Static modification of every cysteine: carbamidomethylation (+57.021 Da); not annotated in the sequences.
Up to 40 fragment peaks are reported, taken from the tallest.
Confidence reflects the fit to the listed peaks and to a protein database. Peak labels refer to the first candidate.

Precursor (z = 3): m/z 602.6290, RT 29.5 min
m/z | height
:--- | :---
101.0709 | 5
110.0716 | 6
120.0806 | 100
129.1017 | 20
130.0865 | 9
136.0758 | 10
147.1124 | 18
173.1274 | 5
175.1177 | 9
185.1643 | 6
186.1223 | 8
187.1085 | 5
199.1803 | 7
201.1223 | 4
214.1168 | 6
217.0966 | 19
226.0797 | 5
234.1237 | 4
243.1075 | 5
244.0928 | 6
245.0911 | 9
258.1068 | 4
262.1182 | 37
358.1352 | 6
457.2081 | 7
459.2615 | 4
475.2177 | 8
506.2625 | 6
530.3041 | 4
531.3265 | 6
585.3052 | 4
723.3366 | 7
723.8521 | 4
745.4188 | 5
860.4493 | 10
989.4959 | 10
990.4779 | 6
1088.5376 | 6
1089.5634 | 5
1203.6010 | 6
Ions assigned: 101.0709 is Imm-Q, 120.0806 is Imm-F, 129.1017 is y(1)-H2O, 130.0865 is y(1)-NH3, 147.1124 is y(1), 186.1223 is int. NV-CO, 214.1168 is int. NV, 234.1237 is a(2), 243.1075 is int. NQ, 244.0928 is int. QD, 245.0911 is b(2)-NH3, 262.1182 is b(2), 358.1352 is int. NQD, 531.3265 is y(4), 723.3366 is y(12)(2+), 745.4188 is y(6), 860.4493 is y(7), 989.4959 is y(8), 1088.5376 is y(9), 1203.6010 is y(10)
Potential peptides:
1) FNVNQDVEDVDRIDK [99%]
Modifications: none | Calculated monoisotopic mass: 1804.8592 Da | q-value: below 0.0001 | Precursor neutral mass: 1804.865 Da

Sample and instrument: The sample was prepared from Arabidopsis thaliana. Recorded for this sample: strain: Col-0; material: seedling nuclei; time: 15-day-old seedlings; medium: MS medium with 1% sucrose; extract: nuclear protein extract. Proteolysis was carried out with trypsin. Mass spectrometer: Q Exactive Plus.